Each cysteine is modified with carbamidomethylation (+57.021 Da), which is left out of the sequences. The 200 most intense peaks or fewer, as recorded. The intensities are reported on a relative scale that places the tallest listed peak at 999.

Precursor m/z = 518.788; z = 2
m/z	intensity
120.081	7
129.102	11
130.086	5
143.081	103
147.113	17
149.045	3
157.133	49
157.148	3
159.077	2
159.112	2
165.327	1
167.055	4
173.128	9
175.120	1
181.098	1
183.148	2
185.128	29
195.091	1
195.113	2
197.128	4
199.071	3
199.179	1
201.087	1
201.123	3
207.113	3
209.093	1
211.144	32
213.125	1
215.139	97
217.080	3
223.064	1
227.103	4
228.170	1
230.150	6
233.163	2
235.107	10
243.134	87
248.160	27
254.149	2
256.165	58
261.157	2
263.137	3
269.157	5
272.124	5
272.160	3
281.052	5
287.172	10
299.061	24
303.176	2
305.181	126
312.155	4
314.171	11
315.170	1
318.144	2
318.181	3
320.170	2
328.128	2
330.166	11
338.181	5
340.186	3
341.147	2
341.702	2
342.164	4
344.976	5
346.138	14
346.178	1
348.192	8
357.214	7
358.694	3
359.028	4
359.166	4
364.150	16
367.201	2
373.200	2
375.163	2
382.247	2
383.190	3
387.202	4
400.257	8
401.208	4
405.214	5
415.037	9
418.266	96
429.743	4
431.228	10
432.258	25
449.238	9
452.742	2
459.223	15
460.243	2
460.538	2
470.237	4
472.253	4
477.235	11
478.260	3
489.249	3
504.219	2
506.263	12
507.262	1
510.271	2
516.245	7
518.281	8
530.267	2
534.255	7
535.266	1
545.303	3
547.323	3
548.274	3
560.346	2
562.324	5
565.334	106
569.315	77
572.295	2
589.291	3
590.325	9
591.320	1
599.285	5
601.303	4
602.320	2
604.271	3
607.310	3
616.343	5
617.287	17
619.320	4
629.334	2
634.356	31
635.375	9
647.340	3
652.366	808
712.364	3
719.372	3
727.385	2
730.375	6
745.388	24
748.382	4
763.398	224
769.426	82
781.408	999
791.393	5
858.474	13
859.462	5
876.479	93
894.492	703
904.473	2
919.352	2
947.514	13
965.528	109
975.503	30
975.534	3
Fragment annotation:
  147.113 y1
  248.160 y2
  305.181 y3
  418.266 y4
  565.334 y5
  652.366 y6
  781.408 y7
  894.492 y8
  965.528 y9
  143.081 b2
  256.165 b3
  129.102 y1-H2O
  130.086 y1-NH3
  230.150 y2-H2O
  287.172 y3-H2O
  400.257 y4-H2O
  547.323 y5-H2O
  634.356 y6-H2O
  763.398 y7-H2O
  876.479 y8-H2O
  947.514 y9-H2O
  367.201 b4-H2O
  601.303 b6-H2O
  228.170 a3
  510.271 precursor-NH3^2+
  157.133 internal AL-CO
  159.077 internal GT
  185.128 internal AL
  199.071 internal ES-H2O
  207.113 internal SF-CO
  215.139 internal LE-CO
  217.080 internal ES
  235.107 internal SF
  243.134 internal LE
  254.149 internal LGT-H2O
  272.160 internal LGT
  312.155 internal LES-H2O
  314.171 internal ALE
  318.181 internal FLG
  330.166 internal LES
  346.138 internal ESF-H2O
  348.192 internal SFL
  364.150 internal ESF
  405.214 internal SFLG
  477.235 internal LESF
  120.081 immonium F
Peptide: AALESFLGTK (near certain, 99%)
PTMs: none
Molecular formula: C47H77N11O15
Monoisotopic mass: 1035.5601 Da
Matched intensity: 86%
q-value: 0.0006
Protein match: Large ribosomal subunit protein uL4 (rplD, A0A0V8RY58)
Taxon: Schaalia odontolytica
Observed mass: 1035.561 Da
Cleavage: one end was not made by the enzyme
Stretches of unproven order: none

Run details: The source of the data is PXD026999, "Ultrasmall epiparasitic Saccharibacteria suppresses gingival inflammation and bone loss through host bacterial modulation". The specimen is from Schaalia odontolytica. Cells grown 24 h in BHI; SDS boiling, freeze-thaw and washes to purify cell walls; mutanolysin release of cell wall proteins; FASP trypsin digestion; C18 cleanup; nanoLC-MS/MS on Orbitrap Fusion. Recorded for this sample: material: cell wall; medium: brain heart infusion (BHI) broth; time: 24 h growth; extract: mutanolysin-released cell wall proteins. Cleaved with trypsin. The mass spectrometer used for acquisition was Orbitrap Fusion.